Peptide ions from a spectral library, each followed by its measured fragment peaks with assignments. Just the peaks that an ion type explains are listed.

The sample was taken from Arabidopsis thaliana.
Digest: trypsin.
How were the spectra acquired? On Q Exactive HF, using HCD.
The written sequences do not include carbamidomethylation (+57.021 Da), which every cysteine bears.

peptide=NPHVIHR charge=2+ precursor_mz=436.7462
> 110.0715(84) "Imm-H"
> 112.0869(4) "Imm-R-NH3"
> 158.0921(5) "y1-NH3"
> 175.1188(58) "y1"
> 184.1077(8) "a2"
> 195.0762(19) "b2-NH3"
> 207.1241(3) "int PH-CO"
> 209.1395(45) "int HV-CO"
> 212.1025(4) "b2"
> 235.1184(17) "int PH"
> 237.1343(29) "int HV"
> 295.1500(5) "y2-NH3"
> 312.1774(15) "y2"
> 331.1516(15) "b3-H2O"
> 331.1968(100) "y5++"
> 332.1332(10) "b3-NH3"
> 349.1608(6) "b3"
> 350.2183(6) "int HVI"
> 379.7240(21) "y6++"
> 408.2351(3) "y3-NH3"
> 425.2611(79) "y3"
> 427.7389(7) "p-H2O++"
> 428.2348(11) "p-NH3++"
> 507.3062(4) "y4-NH3"
> 524.3298(90) "y4"
> 644.3597(2) "y5-NH3"
> 661.3885(29) "y5"
ID confidence: 0.99

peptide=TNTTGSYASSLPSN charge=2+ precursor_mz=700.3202
> 133.0608(16) "y1"
> 136.0766(7) "Imm-Y"
> 198.0871(2) "b2-H2O"
> 202.0828(4) "y2-H2O"
> 203.0661(6) "y2-NH3"
> 216.0979(14) "b2"
> 220.0926(33) "y2"
> 299.1346(13) "b3-H2O"
> 300.1160(7) "b3-NH3"
> 317.1455(100) "b3"
> 430.2292(5) "y4"
> 707.3025(3) "b7-H2O"
> 778.3400(4) "b8-H2O"
> 779.3267(5) "b8-NH3"
ID confidence: 0.99

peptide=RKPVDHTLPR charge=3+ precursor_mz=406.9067
> 110.0715(100) "Imm-H"
> 112.0874(12) "Imm-R-NH3"
> 136.5897(9) "y2++"
> 157.1083(8) "y1-H2O"
> 158.0921(20) "y1-NH3"
> 175.1186(69) "y1"
> 254.1608(7) "y2-H2O"
> 255.1446(20) "y2-NH3"
> 272.1709(95) "y2"
> 303.1788(5) "y5-H2O++"
> 312.1851(4) "y5++"
> 367.2084(7) "b6++"
> 385.2548(6) "y3"
> 400.9029(11) "p-H2O+++"
> 408.7277(4) "b7-H2O++"
> 486.3033(20) "y4"
> 596.3511(6) "b5"
ID confidence: 0.98